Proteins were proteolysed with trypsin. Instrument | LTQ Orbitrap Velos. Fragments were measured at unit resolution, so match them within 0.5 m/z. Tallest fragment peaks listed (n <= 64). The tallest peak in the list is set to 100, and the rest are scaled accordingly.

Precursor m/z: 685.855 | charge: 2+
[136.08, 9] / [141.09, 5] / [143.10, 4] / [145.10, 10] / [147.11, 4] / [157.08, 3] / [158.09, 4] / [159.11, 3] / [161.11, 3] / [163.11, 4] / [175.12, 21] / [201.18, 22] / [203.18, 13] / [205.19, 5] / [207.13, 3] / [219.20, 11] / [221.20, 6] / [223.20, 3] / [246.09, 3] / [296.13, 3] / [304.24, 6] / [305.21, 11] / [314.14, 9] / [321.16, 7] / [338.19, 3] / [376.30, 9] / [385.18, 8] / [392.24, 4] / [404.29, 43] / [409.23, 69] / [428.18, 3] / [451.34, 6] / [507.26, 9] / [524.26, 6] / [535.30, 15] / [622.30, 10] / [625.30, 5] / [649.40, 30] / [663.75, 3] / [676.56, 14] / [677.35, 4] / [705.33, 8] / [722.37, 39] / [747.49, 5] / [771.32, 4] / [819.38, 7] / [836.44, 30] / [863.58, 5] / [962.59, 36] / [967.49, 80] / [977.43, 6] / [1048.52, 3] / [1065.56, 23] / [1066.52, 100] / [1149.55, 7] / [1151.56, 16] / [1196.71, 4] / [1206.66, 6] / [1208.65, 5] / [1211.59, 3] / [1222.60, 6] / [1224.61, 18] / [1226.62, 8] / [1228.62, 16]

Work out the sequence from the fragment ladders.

The neutral mass of the precursor (m/z 685.855, 2+) is 1369.695 Da.

y ladder (C-terminus first), start = water + proton (19.018):
y1 175.12: +156.10 = R
y2 338.19: +163.07 = Y
y3 409.23: +71.04 = A
y4 524.26: +115.03 = D
y5 625.30: +101.04 = T
y6 722.37: +97.07 = P
y7 836.44: +114.07 = N
y8 967.49: +131.05 = M
From the last y ion up to MH+: 403.21 = V with the terminal +304.21

b series, N-terminal end first, starting from the mass of a proton (1.007):
b1 404.29: +403.28 = V with the terminal +304.21
b2 535.30: +131.01 = M
b3 649.40: +114.10 = N
b(n) 962.59: +313.19 = unidentified residues
b(n) 1196.71: +234.12 = a gap (could be A + Y, or F + S, or H + P, or M(+15.99) + S, in either order)
MH+ less water exceeds the last b ion by 155.98, corresponding to R

The match is the peptide [+304.2054]-VMNPTDAYR. Its calculated mass is 1369.697 Da.

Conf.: secure
Peaks accounted for: 136.08 -> imm(Y) | 157.08 -> y1-H2O | 158.09 -> y1-NH3 | 175.12 -> y1 | 321.16 -> y2-NH3 | 338.19 -> y2 | 376.30 -> a1 | 392.24 -> y3-NH3 | 404.29 -> b1 | 409.23 -> y3 | 507.26 -> a2 or y4-NH3 | 524.26 -> y4 | 535.30 -> b2 | 625.30 -> y5 | 649.40 -> b3 | 705.33 -> y6-NH3 | 722.37 -> y6 | 819.38 -> y7-NH3 | 836.44 -> y7 | 962.59 -> b6 | 967.49 -> y8 | 1196.71 -> b8